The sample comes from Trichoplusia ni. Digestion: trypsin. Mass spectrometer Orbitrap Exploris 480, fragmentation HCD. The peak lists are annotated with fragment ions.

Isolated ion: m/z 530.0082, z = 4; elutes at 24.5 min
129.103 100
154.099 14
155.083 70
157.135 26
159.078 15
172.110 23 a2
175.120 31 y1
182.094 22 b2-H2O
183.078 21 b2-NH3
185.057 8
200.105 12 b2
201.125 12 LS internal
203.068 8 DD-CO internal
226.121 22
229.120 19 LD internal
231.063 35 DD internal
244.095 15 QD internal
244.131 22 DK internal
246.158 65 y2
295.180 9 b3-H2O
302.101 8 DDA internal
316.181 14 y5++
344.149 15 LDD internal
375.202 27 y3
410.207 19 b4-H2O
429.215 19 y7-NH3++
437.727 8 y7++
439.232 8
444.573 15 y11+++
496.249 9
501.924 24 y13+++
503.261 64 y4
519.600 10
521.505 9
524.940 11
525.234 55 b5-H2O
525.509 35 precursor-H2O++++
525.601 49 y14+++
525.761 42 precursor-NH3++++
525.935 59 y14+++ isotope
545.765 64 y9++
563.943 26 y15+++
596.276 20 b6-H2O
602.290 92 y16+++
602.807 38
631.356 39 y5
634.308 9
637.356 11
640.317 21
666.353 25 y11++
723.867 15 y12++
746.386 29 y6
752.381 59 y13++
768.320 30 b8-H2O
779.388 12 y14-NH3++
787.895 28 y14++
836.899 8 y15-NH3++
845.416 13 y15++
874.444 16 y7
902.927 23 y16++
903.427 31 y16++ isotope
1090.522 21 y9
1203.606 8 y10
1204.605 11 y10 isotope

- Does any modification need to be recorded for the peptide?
  Modifications to report: none.

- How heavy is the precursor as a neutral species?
  First m/z − 1.00728, then × 4: 2116.004 Da.

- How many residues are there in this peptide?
  Its length is 19 residues.

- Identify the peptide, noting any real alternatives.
  QALDDAGDKLSEQDKQEAR (firm)

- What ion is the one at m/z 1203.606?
  m/z 1203.606 is labelled y10, which refers to the last 10 residues (LSEQDKQEAR), charge 1+.

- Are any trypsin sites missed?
  The sequence shows 2: after K9 and K15.